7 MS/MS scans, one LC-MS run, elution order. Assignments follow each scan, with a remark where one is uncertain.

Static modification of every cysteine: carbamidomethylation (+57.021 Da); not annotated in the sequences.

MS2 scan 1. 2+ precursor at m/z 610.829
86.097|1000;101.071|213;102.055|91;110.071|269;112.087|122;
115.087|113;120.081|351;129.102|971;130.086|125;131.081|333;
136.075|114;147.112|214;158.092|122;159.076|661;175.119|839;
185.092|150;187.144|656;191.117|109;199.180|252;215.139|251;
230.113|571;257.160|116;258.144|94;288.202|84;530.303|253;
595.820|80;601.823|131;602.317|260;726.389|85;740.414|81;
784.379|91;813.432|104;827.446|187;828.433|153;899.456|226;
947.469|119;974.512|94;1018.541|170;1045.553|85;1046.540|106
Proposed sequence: SAAFSGR(+14.02)GAQVR (confidence 40%)
Fragment annotation:
m/z 101.071: immonium Q
m/z 112.087: immonium R-NH3
m/z 120.081: immonium F
m/z 131.081: a2
m/z 158.092: y1-NH3
m/z 159.076: b2
m/z 175.119: y1
m/z 230.113: b3
m/z 257.160: y2-NH3
m/z 530.303: y5
m/z 601.823: precursor-H2O++
m/z 602.317: precursor-NH3++
m/z 740.414: y7-NH3
m/z 827.446: y8-NH3
m/z 947.469: b10
m/z 974.512: y9-NH3
m/z 1018.541: a11
m/z 1045.553: y10-NH3
m/z 1046.540: b11

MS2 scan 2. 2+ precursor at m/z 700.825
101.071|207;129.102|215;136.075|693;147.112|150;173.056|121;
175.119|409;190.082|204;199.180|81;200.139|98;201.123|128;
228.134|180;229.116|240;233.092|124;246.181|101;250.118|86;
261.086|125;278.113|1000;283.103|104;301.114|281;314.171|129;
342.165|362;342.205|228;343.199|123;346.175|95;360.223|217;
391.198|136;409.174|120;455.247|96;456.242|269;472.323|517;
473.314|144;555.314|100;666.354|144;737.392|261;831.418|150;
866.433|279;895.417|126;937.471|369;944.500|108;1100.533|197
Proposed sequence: N(+0.98)GQYAEASALYGR (confidence 95%)
Bond coverage: 7 of 12
Protein: Mitochondrial import receptor subunit TOM34 (TOMM34, Q15785)
Order taken from the database: N1-G2, S8-G12
Fragment annotation:
m/z 101.071: immonium Q
m/z 136.075: immonium Y
m/z 173.056: b2
m/z 175.119: y1
m/z 283.103: b3-H2O
m/z 301.114: b3
m/z 343.199: internal ASAL
m/z 666.354: y6
m/z 737.392: y7
m/z 866.433: y8
m/z 937.471: y9
m/z 1100.533: y10

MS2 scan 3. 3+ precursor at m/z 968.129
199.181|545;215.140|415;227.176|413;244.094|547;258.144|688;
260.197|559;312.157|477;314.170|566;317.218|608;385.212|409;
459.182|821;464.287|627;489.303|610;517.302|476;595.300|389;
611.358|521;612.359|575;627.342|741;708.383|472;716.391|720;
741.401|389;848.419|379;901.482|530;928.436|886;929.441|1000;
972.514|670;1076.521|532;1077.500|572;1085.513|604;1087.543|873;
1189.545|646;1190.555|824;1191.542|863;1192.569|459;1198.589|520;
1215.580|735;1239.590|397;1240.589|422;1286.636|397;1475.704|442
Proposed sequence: unassigned

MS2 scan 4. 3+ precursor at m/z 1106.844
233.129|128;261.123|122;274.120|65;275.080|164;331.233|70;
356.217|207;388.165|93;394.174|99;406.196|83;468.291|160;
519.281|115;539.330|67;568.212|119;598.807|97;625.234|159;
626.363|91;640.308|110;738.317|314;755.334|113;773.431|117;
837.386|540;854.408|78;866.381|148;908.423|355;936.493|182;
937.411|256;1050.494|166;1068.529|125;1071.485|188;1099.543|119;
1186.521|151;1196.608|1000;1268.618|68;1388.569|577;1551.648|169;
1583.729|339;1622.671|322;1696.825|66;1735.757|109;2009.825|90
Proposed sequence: unassigned

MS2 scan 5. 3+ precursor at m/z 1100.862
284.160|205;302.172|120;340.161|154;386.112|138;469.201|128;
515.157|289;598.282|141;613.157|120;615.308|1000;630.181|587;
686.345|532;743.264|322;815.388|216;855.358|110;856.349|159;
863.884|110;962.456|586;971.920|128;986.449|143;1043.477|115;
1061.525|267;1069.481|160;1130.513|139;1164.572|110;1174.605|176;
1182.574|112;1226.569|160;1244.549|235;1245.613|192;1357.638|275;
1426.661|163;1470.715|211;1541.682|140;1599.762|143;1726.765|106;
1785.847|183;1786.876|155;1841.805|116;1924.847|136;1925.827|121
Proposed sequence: CAGN(-17.03)EDIITLRAEDNADTLALVFEAPNQEK (confidence 70%)
Fragment annotation:
m/z 340.161: internal PNQ
m/z 386.112: b4
m/z 469.201: internal PNQE
m/z 515.157: b5
m/z 598.282: y5-NH3
m/z 613.157: b6-NH3
m/z 615.308: y5
m/z 630.181: b6
m/z 686.345: y6
m/z 743.264: b7
m/z 815.388: y7
m/z 856.349: b8
m/z 863.884: b16++
m/z 962.456: y8
m/z 971.920: b18++
m/z 1061.525: y9
m/z 1174.605: y10
m/z 1226.569: b11
m/z 1426.661: b13
m/z 1541.682: b14
m/z 1726.765: b16
m/z 1841.805: b17
m/z 1925.827: b18-NH3

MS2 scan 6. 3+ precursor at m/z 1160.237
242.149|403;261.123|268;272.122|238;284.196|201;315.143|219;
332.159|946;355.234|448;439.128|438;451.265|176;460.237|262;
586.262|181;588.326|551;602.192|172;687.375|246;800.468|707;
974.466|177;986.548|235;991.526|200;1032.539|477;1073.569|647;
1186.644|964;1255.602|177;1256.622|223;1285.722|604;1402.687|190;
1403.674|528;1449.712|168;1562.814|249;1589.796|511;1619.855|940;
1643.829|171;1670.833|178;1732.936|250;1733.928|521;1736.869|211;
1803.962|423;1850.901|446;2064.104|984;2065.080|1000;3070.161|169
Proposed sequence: EAAWQLCDYYLPYALGGGYVLSADLVHYLR selected as M+2 (confidence 90%)
Bond coverage: 14 of 29
Protein: Beta-1,3-galactosyltransferase 6 (B3GALT6, Q96L58)
Order taken from the database: E1-A3, W4-Q5, L6-L11, P12-Y13, G17-Y19, A23-D24, L25-V26, Y28-R30
Fragment annotation:
m/z 242.149: internal QL
m/z 261.123: internal PY
m/z 272.122: b3
m/z 315.143: internal WQ
m/z 332.159: internal PYA
m/z 439.128: internal CDY
m/z 451.265: y3
m/z 586.262: b5
m/z 588.326: y4
m/z 602.192: internal CDYY
m/z 800.468: y6
m/z 986.548: y8
m/z 1032.539: y19++
m/z 1073.569: y9
m/z 1186.644: y10
m/z 1285.722: y11
m/z 1562.814: y14
m/z 1619.855: y15
m/z 1732.936: y16
m/z 1733.928: y16 iso1
m/z 1803.962: y17
m/z 2064.104: y19

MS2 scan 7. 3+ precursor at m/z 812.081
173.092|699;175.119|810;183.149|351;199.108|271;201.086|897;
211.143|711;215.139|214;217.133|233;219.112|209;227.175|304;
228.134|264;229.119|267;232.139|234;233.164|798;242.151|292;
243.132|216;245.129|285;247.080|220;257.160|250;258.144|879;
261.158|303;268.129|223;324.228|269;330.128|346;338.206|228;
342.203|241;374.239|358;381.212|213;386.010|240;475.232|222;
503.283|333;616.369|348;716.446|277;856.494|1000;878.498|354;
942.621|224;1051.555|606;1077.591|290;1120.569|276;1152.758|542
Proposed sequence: AEEFAVFSPFMVAQYVLEVQK selected as M+2 (confidence 90%)
Bond coverage: 7 of 20
Protein: Unhealthy ribosome biogenesis protein 2 homolog (URB2, Q14146)
Order taken from the database: A1-E2, F4-V12, A13-Q14, Y15-V16, V19-K21
Fragment annotation:
m/z 173.092: a2
m/z 201.086: b2
m/z 257.160: y2-H2O
m/z 258.144: y2-NH3
m/z 330.128: b3
m/z 342.203: internal VLE
m/z 374.239: y3
m/z 503.283: y4
m/z 616.369: y5
m/z 878.498: y7
m/z 1077.591: y9

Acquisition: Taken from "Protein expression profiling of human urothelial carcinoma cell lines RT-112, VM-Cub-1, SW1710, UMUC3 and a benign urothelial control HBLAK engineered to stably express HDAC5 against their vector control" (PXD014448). The biological source of the sample is Homo sapiens. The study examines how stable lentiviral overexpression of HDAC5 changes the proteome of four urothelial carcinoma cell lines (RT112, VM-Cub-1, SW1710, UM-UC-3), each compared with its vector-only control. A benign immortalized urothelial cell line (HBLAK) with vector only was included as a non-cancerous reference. Cells lysed in urea/thiourea/CHAPS buffer, proteins stacked in acrylamide gel, in-gel trypsin digestion; label-free LC-MS on Ultimate 3000 RSLC with 2 h gradient and Q Exactive Plus, data-dependent top10; MaxQuant LFQ. Recorded for this sample: strain: VM-CUB-1; material: cultured cells; genotype: HDAC5 overexpression (lentiviral); health: urothelial carcinoma; medium: DMEM GlutaMAX with 10% fetal calf serum. The digest was prepared with trypsin. Peptide fragmentation: HCD.